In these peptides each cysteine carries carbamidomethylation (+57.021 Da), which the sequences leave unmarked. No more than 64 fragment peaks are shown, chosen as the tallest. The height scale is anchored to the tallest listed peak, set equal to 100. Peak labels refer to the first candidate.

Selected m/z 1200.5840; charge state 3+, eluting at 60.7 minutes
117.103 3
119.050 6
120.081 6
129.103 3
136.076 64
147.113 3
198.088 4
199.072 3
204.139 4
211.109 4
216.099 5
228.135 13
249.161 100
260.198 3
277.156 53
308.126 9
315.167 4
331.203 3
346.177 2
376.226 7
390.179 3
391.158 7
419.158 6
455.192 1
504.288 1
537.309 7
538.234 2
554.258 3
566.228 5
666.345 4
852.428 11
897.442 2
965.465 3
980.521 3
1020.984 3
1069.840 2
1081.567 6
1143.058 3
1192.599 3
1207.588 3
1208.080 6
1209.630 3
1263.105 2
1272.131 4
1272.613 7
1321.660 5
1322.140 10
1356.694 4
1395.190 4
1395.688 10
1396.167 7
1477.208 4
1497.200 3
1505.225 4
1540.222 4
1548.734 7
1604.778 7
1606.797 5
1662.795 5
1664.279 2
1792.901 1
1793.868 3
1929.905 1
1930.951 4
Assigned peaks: 147.113 (y1) | 260.198 (y2) | 537.309 (y4) | 666.345 (y5) | 852.428 (y6) | 980.521 (y7) | 1081.567 (y8) | 1209.630 (y9) | 1356.694 (y10) | 1606.797 (y12) | 1792.901 (y13) | 1929.905 (y14) | 965.465 (y14++) | 1143.058 (y17++) | 1207.588 (y18++) | 1321.660 (y20++) | 1395.190 (y21++) | 1505.225 (y23++) | 1548.734 (y24++) | 277.156 (b2) | 376.226 (b3) | 504.288 (b4) | 129.103 (y1-H2O) | 1192.599 (y9-NH3) | 1020.984 (y15-NH3++) | 1263.105 (y19-H2O++) | 1540.222 (y24-NH3++) | 249.161 (a2) | 198.088 (internal QS-H2O) | 216.099 (internal QS) | 228.135 (internal VQ) | 308.126 (internal SGY) | 315.167 (internal VQS) | 455.192 (internal SGYF) | 120.081 (imm. F) | 136.076 (imm. Y) | 1208.080 (y18++ iso1) | 1395.688 (y21++ iso1)
Putative IDs: {"YIVQSGYFVEENLQHWSYFQTKWENYLK": "99%"}
Calculated mass: 3598.7198 Da
Mass error: +2.9 ppm
From protein: ADP-ribosylhydrolase ARH1 (ADPRH, P54922)
Residues: 205-232
Taxon: Homo sapiens
Observed mass: 3598.730 Da

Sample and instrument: The sample was obtained from Homo sapiens. Digestion: trypsin. Note that fragmentation was by HCD.